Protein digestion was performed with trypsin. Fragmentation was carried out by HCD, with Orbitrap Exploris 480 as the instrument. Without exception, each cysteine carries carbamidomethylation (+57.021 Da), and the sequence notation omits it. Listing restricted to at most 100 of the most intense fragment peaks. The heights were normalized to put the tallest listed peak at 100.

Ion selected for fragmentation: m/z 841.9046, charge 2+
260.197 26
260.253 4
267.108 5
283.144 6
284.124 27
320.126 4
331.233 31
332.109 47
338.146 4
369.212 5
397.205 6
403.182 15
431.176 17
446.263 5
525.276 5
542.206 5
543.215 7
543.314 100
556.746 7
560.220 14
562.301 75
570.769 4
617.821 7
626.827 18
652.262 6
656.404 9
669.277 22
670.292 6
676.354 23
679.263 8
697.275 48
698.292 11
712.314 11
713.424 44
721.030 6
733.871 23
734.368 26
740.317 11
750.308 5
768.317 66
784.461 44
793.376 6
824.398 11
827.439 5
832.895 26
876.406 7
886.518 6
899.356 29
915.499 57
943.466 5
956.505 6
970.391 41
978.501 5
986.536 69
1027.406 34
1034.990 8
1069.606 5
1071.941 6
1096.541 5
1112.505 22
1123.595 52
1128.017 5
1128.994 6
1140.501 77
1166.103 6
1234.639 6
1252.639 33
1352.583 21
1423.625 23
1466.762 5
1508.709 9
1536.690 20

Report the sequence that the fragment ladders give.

Taking the precursor at m/z 841.9046 with its charge of 2+, we get a neutral mass of 1681.795 Da.

From a start of water plus a proton (19.018), the y ions read from the C-terminal end:
y2 260.197: +241.179 = maybe K + L/I; order not shown
y3 331.233: +71.036 = A
y4 446.263: +115.030 = D
y5 543.314: +97.051 = P
y6 656.404: +113.090 = L/I
y7 713.424: +57.020 = G
y8 784.461: +71.037 = A
y9 915.499: +131.038 = M
y10 986.536: +71.037 = A
y11 1123.595: +137.059 = H
y12 1252.639: +129.044 = E
From the end of the y ladder to the whole peptide (MH+): 430.16 = a gap of unknown composition

b series, read from the N-terminus, starting from a proton (1.007):
b? 332.109: +331.102 = a gap of unknown composition
b? 431.176: +99.067 = V
b? 560.220: +129.044 = E
b? 697.275: +137.055 = H
b? 768.317: +71.042 = A
b? 899.356: +131.039 = M
b? 970.391: +71.035 = A
b? 1027.406: +57.015 = G
b? 1140.501: +113.095 = L/I
b? 1352.583: +212.082 = maybe D + P; order not shown
b? 1423.625: +71.042 = A
b? 1536.690: +113.065 = L/I
The gap from the last b ion to the whole peptide (MH+, less water) is 128.10, which corresponds to K

What the steps support is {331.102}VEHAMAGLPDALK; they leave the rest open. L = Leu or Ile.

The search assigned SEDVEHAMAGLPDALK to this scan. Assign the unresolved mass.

SED weighs 331.102, for the gap of 331.102.
Total: 1681.798 Da calculated, 1681.795 Da from the precursor.

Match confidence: 99%
Identified fragments:
260.197	y2
267.108	int(EH)
284.124	int(PDA)
331.233	y3
332.109	b3
338.146	int(EHA)
403.182	a4
431.176	b4
446.263	y4
542.206	b5-H2O
543.314	y5
560.220	b5
562.301	y11++
617.821	y12-H2O++
626.827	y12++
656.404	y6
676.354	y13++
679.263	b6-H2O
697.275	b6
712.314	b14++
713.424	y7
733.871	y14++
734.368	y14++ M+1
740.317	a7
750.308	b7-H2O
768.317	b7
784.461	y8
832.895	precursor-H2O++
899.356	b8
915.499	y9
970.391	b9
986.536	y10
1027.406	b10
1112.505	a11
1123.595	y11
1140.501	b11
1234.639	y12-H2O
1252.639	y12
1352.583	b13
1423.625	b14
1508.709	a15
1536.690	b15